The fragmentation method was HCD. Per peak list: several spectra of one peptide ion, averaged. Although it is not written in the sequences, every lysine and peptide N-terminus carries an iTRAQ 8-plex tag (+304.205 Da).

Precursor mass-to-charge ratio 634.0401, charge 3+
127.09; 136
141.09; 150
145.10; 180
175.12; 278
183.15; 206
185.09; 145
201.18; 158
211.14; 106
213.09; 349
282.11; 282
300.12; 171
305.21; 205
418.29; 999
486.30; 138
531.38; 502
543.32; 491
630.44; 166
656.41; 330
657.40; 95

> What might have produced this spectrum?
1. ILVTDPDSVLGPLTR, confident

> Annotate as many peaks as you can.
175.12 = y1 | 183.15 = internal-PL-CO | 185.09 = internal-DP-CO | 211.14 = internal-PL | 213.09 = internal-DP | 282.11 = internal-PDS-H2O | 300.12 = internal-PDS | 305.21 = whole tag | 418.29 = b1 | 486.30 = y4 | 531.38 = b2 | 543.32 = y5 | 630.44 = b3 | 656.41 = y6 | 657.40 = y6 M+1

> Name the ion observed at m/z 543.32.
It is y5 at m/z 543.32: the last 5 residues (GPLTR), charge 1+.

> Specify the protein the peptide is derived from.
Eukaryotic translation initiation factor 2 subunit alpha homolog (At2g40290, Q9SIZ2), residues 151 to 165.

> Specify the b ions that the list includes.
b1, b2 and b3.